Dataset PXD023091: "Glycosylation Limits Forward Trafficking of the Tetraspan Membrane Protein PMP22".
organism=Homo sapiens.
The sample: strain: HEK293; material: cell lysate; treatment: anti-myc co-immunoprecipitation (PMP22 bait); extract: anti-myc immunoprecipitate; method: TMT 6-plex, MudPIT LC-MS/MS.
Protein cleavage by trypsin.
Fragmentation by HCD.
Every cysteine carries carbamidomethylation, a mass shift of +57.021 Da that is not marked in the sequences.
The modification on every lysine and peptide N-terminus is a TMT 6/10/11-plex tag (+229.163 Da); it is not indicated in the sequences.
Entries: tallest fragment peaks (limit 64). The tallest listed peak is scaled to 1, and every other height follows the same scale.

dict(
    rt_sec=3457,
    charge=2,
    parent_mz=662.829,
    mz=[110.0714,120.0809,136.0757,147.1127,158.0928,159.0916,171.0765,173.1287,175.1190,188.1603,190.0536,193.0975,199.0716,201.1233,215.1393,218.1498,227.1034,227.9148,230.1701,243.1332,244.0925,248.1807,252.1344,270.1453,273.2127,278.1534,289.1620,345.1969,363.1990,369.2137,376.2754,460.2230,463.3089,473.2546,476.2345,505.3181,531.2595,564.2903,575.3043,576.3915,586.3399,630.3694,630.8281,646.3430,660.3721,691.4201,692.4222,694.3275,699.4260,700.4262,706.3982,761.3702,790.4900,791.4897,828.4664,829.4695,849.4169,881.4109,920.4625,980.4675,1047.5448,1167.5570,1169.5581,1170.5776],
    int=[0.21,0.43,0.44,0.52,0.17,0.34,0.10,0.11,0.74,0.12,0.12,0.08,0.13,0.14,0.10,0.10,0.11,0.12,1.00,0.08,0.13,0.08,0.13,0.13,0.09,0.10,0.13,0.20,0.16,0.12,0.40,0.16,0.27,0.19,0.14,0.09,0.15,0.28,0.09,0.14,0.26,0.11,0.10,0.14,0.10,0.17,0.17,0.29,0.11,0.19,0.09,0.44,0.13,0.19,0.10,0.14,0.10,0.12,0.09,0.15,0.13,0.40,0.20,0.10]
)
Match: DMVADFQNR (very strong, 99%)
Chemical formula: C53[13C]4H90N15[15N]O18S
Calculated mass: 1323.6444 Da
Share of listed intensity explained: 32%
Cleavages seen: 7 of 8
Species: Homo sapiens
Residues whose order the peaks leave open: F6-Q7
Identified fragments:
m/z 120.0809: Imm-F
m/z 158.0928: y1-17
m/z 175.1190: y1
m/z 230.1701: intact tag
m/z 289.1620: y2
m/z 345.1969: b1
m/z 476.2345: b2
m/z 564.2903: y4
m/z 575.3043: b3
m/z 646.3430: b4
m/z 761.3702: b5
m/z 849.4169: y7
m/z 980.4675: y8